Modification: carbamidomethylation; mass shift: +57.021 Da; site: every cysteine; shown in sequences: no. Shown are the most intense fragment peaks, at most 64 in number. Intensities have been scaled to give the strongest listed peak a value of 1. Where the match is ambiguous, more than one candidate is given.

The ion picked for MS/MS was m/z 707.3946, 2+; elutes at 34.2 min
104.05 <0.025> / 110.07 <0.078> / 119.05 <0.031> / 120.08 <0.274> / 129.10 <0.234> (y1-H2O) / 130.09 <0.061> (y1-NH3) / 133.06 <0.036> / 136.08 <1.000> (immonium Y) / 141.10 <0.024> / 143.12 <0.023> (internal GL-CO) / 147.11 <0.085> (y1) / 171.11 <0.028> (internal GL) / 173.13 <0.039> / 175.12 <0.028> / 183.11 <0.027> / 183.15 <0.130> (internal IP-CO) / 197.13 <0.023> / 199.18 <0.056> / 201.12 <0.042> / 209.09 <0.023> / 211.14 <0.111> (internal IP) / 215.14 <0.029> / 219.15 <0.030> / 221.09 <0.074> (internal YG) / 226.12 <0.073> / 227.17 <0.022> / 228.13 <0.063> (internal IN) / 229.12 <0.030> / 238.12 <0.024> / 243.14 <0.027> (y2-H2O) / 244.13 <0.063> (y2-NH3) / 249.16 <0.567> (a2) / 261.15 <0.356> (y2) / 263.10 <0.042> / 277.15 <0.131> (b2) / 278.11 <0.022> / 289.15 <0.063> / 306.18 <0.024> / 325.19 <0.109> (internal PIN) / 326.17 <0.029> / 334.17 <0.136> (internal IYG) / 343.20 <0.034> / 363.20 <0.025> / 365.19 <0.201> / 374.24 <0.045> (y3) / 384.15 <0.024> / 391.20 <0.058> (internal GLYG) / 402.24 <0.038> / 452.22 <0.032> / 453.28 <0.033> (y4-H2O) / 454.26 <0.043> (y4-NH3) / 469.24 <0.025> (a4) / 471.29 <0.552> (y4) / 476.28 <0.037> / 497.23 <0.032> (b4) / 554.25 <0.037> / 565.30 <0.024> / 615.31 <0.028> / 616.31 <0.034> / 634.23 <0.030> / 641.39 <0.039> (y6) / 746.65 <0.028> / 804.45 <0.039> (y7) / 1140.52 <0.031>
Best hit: YIYGLYGIPINK - confident
PTMs: none
Formula: C70H104N14O17
Explained intensity: 71%
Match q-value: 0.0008
Source protein: Acyl-CoA synthetase (PF3D7_0619500, C6KT35)
Precursor neutral mass: 1412.775 Da
Order not fixed by the main ion series: Y1-I2, Y3-G4, G7-I8

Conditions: Species of origin: Plasmodium falciparum 3D7. Interaction partners of the Plasmodium falciparum RING-box protein Rbx1 were identified by Myc-Trap immunoprecipitation from parasites episomally expressing myc-tagged PfRbx1. Wild type D10 parasites processed the same way served as the control, with three experiments each. The digesting enzyme was trypsin. Setup: Q Exactive HF, HCD.